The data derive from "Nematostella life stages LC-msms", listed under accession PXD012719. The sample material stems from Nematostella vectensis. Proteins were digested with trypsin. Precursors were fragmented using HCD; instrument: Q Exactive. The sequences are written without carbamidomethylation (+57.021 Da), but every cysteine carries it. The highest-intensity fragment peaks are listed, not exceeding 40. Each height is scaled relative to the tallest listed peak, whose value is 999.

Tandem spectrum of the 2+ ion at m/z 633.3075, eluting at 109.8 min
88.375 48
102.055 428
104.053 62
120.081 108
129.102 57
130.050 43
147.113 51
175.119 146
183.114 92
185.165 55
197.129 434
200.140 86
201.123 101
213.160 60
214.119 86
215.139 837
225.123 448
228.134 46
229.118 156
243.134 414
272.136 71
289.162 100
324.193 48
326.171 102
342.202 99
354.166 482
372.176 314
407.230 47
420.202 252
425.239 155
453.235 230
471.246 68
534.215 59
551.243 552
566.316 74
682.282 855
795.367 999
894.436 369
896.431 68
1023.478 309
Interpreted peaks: y1 +R 175.12 | y2 +N 289.16 | y3 +M 420.20 | y4 +M 551.24 | y5 +M 682.28 | y6 +L 795.37 | y7 +V 894.44 | y8 +E 1023.48 | b2 +EL 243.13 | b3 +E 372.18 | b4 +V 471.25 | y2-NH3 272.14 | y4-NH3 534.22 | b2-H2O 225.12 | b3-H2O 354.17 | b4-H2O 453.24 | b5-H2O 566.32 | a1 102.06 | a2 215.14 | VL-CO internal 185.17 | EV-CO internal 201.12 | VL internal 213.16 | EV internal 229.12 | LEV-H2O internal 324.19 | LEV internal 342.20 | immonium M 104.05
Candidate sequences:
  ELEVLMMMNR - secure
Mods: none | Calculated monoisotopic mass: 1264.5978 Da | Share of listed intensity explained: 84% | Bonds covered: 8 of 9 | Species: Nematostella vectensis | Measured neutral mass: 1264.600 Da | Order not fixed by the main ion series: E1-L2